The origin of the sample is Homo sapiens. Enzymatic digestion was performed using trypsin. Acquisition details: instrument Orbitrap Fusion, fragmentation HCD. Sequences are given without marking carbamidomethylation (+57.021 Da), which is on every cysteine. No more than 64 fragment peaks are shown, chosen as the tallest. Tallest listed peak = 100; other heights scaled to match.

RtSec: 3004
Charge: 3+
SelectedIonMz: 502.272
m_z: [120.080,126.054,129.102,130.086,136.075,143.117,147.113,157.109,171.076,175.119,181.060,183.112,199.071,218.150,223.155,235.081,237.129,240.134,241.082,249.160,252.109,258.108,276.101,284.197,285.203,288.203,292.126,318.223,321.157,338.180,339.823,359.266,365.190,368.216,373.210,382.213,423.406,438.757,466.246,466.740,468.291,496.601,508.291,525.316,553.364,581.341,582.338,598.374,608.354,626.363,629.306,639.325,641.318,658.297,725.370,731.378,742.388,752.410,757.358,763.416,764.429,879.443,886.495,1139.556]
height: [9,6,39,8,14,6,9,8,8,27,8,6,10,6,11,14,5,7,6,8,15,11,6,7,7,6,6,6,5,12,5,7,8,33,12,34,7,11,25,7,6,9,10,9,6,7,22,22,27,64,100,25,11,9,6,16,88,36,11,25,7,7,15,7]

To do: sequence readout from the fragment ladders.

For the precursor at m/z 502.272 in charge state 3+, the neutral mass is 1503.794 Da.

y-ion ladder, read starting at the C-terminus, from H2O plus a proton (19.018):
y1 175.119: +156.101 = R
y2 338.180: +163.061 = Y
y3 466.246: +128.066 = Q
y4 629.306: +163.060 = Y
y5 742.388: +113.082 = L/I
y6 879.443: +137.055 = H
From: last y ion; to: whole peptide (MH+); difference: 625.36 = residues not identified by this step

b ladder, starting at 1.007 for a proton, read from the N-terminus:
b ion 468.291: +467.284 = residues not identified by this step
b ion 525.316: +57.025 = G
b ion 626.363: +101.047 = T
b ion 763.416: +137.053 = H

Reading, N- to C-terminus: (467.284 Da)GTHLYQYR (unresolved stretches are given as masses). L stands for leucine or isoleucine, which have the same mass.

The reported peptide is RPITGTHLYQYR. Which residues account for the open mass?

467.284 Da is RPIT, whose residues add up to 467.286.
Peptide mass: 1503.795 Da (calculated).

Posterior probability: 0.99
Labelled peaks:
y4: 629.31
y5: 742.39
b6: 626.36
b7^2: 382.21
y1: 175.12
b6-H2O: 608.35
y3: 466.25
b7: 763.42
Y immonium: 136.08
y2: 338.18
b7-H2O^2: 373.21
b8^2: 438.76
b5-NH3: 508.29
precursor-NH3^3: 496.60
b5: 525.32
y1-H2O: 157.11
y6: 879.44
y5-NH3: 725.37
b4: 468.29
y2-NH3: 321.16